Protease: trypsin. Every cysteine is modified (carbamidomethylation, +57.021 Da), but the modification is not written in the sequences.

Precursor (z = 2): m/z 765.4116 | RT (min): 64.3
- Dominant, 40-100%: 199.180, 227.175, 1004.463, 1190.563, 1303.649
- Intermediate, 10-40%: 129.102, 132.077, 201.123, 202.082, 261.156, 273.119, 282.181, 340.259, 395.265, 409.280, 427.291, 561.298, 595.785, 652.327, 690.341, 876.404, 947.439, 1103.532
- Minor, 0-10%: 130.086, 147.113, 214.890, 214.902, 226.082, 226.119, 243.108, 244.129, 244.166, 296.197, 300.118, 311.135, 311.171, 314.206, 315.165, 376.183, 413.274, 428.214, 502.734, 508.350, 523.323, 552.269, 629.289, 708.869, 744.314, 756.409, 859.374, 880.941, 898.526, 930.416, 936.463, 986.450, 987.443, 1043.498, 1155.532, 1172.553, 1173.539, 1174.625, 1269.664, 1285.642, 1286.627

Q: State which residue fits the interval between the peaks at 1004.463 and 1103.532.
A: With a residue mass of 99.068, valine (V) matches the gap of 99.069.

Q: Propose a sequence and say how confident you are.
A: IIISVGAGEEGKDNK 0.99

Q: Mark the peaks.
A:
1004.463,y10
227.175,b2
199.180,a2
1190.563,y12
1303.649,y13
876.404,y8
652.327,y13^2
1103.532,y11
409.280,b4-H2O
561.298,y5
129.102,y1-H2O
947.439,y9
595.785,y12^2
261.156,y2
340.259,b3
427.291,b4
690.341,y6
201.123,internal IS
552.269,y11^2
147.113,y1
987.443,y10-NH3
296.197,internal IIS-H2O
502.734,y10^2
930.416,y9-NH3
376.183,y3
986.450,y10-H2O
708.869,y14^2
1269.664,b13
508.350,b5-H2O
413.274,internal IISV
314.206,internal IIS
756.409,parent-H2O^2
1285.642,y13-H2O
1286.627,y13-NH3
1173.539,y12-NH3
859.374,y8-NH3
244.129,y2-NH3
315.165,internal EGK
130.086,y1-NH3
1172.553,y12-H2O

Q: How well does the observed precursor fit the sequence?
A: The mass error is -0.7 ppm, as the calculated m/z is 765.4121.

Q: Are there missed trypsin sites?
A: Missed cleavage count: 1; located after K12.

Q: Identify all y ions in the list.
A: y1, y2, y3, y5, y6, y8, y9, y10, y11, y12, y13 and y14.

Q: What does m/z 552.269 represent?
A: Ion: y11^2. m/z: 552.269. Corresponds to the last 11 residues (VGAGEEGKDNK), charge 2+.